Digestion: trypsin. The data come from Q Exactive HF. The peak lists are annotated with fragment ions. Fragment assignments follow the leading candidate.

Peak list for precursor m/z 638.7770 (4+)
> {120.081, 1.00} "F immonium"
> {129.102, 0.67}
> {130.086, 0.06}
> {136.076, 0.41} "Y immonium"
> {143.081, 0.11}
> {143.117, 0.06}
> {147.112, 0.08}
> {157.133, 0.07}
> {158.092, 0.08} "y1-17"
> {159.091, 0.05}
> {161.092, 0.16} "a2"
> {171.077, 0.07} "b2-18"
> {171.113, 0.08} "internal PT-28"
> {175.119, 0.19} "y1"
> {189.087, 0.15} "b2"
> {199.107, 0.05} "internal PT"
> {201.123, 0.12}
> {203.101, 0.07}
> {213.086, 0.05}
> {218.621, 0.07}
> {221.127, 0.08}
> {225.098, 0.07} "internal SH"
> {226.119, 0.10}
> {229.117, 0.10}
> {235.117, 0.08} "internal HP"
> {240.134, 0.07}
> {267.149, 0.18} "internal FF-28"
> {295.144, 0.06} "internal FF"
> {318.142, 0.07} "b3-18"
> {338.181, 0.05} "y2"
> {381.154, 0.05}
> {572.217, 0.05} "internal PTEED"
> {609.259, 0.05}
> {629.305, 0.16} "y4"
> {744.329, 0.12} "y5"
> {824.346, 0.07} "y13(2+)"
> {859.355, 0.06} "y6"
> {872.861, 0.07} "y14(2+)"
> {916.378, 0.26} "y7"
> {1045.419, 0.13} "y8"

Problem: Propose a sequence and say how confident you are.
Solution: STFFTSHPTEEDKEGDDYQYR
ID confidence: firm

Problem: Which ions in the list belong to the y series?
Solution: y1, y2, y4, y5, y6, y7, y8, y13 and y14.

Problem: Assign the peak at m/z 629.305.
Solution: That peak, m/z 629.305, is y4: the last 4 residues (YQYR), charge 1+.

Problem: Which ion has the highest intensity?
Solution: The ion F immonium accounts for m/z 120.081: the immonium ion of phenylalanine.